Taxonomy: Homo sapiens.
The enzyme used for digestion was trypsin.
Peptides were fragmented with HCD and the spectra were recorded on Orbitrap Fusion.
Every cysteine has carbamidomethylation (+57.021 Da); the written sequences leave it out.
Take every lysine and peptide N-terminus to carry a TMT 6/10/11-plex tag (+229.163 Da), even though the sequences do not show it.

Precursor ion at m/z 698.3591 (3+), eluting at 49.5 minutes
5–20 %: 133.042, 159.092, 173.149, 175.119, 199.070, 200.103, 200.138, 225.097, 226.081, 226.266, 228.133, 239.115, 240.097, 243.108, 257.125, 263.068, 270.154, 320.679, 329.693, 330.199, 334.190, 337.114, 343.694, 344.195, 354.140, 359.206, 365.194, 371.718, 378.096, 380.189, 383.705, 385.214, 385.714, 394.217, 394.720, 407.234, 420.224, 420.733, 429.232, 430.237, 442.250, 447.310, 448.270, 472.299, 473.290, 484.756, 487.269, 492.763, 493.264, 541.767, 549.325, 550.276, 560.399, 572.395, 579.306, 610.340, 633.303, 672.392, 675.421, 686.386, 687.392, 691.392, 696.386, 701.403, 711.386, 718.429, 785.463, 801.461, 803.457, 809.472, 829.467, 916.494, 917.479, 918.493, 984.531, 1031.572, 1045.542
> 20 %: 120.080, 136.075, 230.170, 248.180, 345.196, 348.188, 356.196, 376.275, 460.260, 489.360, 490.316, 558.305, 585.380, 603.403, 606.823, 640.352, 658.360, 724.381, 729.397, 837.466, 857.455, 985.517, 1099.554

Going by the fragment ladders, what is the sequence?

Converting the precursor at m/z 698.3591 (3+) to neutral mass gives 2092.055 Da.

y ions: C-terminus first, starting mass water plus a proton (19.018):
y1 376.275: +357.257 = K(+229.16)
y2 490.316: +114.041 = N
y3 603.403: +113.087 = L/I
y4 718.429: +115.026 = D
From the final y ion to the full peptide (MH+): 1374.63 = an unresolved gap

b ladder, read from the N-terminal end, beginning with a proton (1.007):
b1 345.196: +344.189 = D with the terminal +229.16
b2 442.250: +97.054 = P
b4 610.340: +168.090 = a gap that fits A + P (order open)
b5 724.381: +114.041 = N
b6 837.466: +113.085 = L/I
b7 984.531: +147.065 = F

Given the precursor mass, the b ion at 984.531 and the y ion at 718.429 break bonds that are 391.11 apart: an unresolved gap

Result: DP[168.090 Da]NLF[391.11 Da]DLNK, incomplete where a mass is shown. L = Leu or Ile.

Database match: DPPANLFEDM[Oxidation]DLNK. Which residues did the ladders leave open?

- PA: calculated 168.090, observed 168.090
- EDM[Oxidation]: calculated 391.105, observed 391.11
Its calculated mass is 2092.055 Da, and the precursor gives 2092.055.

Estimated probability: 99%
Peak assignments: [(230.170, "tag ion"), (376.275, "y1"), (120.080, "immonium F"), (724.381, "b5"), (490.316, "y2"), (345.196, "b1"), (837.466, "b6"), (603.403, "y3"), (610.340, "b4"), (718.429, "y4"), (442.250, "b2"), (701.403, "y4-NH3"), (916.494, "y6-CH4SO"), (809.472, "a6"), (696.386, "a5"), (984.531, "b7"), (380.189, "internal-PPAN"), (801.461, "y5-CH4SO"), (473.290, "y2-NH3"), (378.096, "internal-DM[Oxidation]D")]